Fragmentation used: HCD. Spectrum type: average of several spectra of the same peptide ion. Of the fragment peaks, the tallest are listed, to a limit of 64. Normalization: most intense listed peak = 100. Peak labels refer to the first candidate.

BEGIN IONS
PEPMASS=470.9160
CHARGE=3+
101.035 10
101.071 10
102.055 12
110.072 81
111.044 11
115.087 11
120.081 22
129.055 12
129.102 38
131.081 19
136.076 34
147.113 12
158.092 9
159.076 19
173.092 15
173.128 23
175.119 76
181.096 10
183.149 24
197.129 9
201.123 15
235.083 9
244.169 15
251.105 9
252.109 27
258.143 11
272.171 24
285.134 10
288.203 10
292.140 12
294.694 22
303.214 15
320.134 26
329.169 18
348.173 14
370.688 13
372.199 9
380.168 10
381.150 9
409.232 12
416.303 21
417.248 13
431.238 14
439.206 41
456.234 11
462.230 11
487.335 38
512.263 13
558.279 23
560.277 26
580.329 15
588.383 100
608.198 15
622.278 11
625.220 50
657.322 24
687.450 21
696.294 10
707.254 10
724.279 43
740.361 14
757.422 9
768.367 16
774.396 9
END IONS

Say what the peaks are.
175.119 → y1
303.214 → y2
487.335 → y4
244.169 → y4++
588.383 → y5
294.694 → y5++
687.450 → y6
252.109 → b2
381.150 → b3
625.220 → b5
158.092 → y1-NH3
235.083 → b2-NH3
608.198 → b5-NH3
173.092 → int(TA)
173.128 → int(VT-CO)
201.123 → int(VT)
102.055 → E immonium
110.072 → H immonium

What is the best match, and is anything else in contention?
NHEEDVVTALKR, 99%

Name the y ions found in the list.
y1, y2, y4, y5 and y6.

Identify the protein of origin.
Nitrate/nitrite response regulator protein NarL (narL, P0AF28), residues 90 to 101.

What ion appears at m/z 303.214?
m/z 303.214, ion y2, the last 2 residues (KR), charge 1+.